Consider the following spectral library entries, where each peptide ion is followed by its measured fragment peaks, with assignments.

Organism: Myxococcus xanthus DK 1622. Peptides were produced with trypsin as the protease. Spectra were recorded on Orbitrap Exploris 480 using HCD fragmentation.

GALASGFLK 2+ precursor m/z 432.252
622.356, 100 <y6>
551.319, 65 <y5>
735.441, 36 <y7>
607.319, 25
415.255, 24
310.151, 20
288.203, 19
474.284, 18
423.238, 18
279.655, 17
440.288, 16
602.338, 15
260.197, 15 <y2>
387.270, 14
292.132, 13 <int. SGF>
524.332, 12
758.428, 12
586.303, 11 <b7-18>
464.287, 11 <y4>
492.291, 10
585.314, 10
262.669, 10
510.292, 10
720.401, 9
430.244, 9
379.720, 8
362.025, 8
422.735, 8
604.344, 7 <y6-18>
671.399, 7
368.225, 7 <y7^2>
274.188, 6
335.172, 6
523.278, 6
476.252, 6
448.254, 5
788.458, 5
859.481, 5
363.166, 5 <int. ASGF>
393.227, 5
Certainty: secure

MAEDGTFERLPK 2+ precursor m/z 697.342
947.531, 100 <y8>
1062.558, 81 <y9>
596.304, 74 <y10^2>
631.822, 74 <y11^2>
1150.521, 72 <b10>
1191.600, 71 <y10>
688.337, 57 <precursor-18^2>
474.269, 55 <y8^2>
789.463, 48 <y6>
447.154, 34 <b4>
513.351, 33 <y4>
332.128, 31 <b3>
1262.640, 30 <y11>
587.302, 29 <y10-18^2>
890.509, 28 <y7>
531.783, 27 <y9^2>
1037.437, 27 <b9>
1122.525, 27 <a10>
642.395, 24 <y5>
316.113, 17 <int. AED>
1173.590, 15 <y10-18>
519.221, 14 <b9^2>
1265.587, 11
357.250, 10 <y3>
1044.543, 9 <y9-18>
622.815, 8 <y11-18^2>
1019.474, 8
819.417, 7
975.419, 7
561.771, 7
679.825, 6
679.329, 6
929.530, 6
636.815, 5
930.499, 5 <y8-17>
613.812, 5
1244.635, 5 <y11-18>
704.378, 4
465.260, 4 <y8-18^2>
578.297, 4
Certainty: secure

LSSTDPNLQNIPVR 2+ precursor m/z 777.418
1050.606, 100 <y9>
371.241, 55 <y3>
525.806, 37 <y9^2>
1165.632, 20 <y10>
726.426, 20 <y6>
504.230, 15 <b5>
598.367, 13 <y5>
270.145, 10 <b3-18>
839.512, 9 <y7>
1266.680, 9 <y11>
1353.718, 8 <y12>
391.145, 8 <int. SSTD>
286.103, 8 <int. STD-18>
953.556, 7 <y8>
484.325, 7 <y4>
486.219, 7 <b5-18>
304.114, 7 <int. STD>
768.904, 6 <precursor-17^2>
583.321, 5 <y10^2>
1183.591, 5 <b11>
468.209, 5
371.193, 4 <b4-18>
325.187, 4 <int. PNL>
1440.748, 4 <y13>
759.414, 4
680.384, 4
1033.582, 4 <y9-17>
373.136, 3
828.408, 3 <b8>
549.244, 3
517.296, 3 <y9-17^2>
715.328, 3 <b7>
1070.502, 3 <b10>
353.182, 3
759.899, 2
668.849, 2 <y12-17^2>
268.093, 2
453.246, 2 <int. PNLQ>
440.214, 2 <int. DPNL>
258.110, 2
Certainty: secure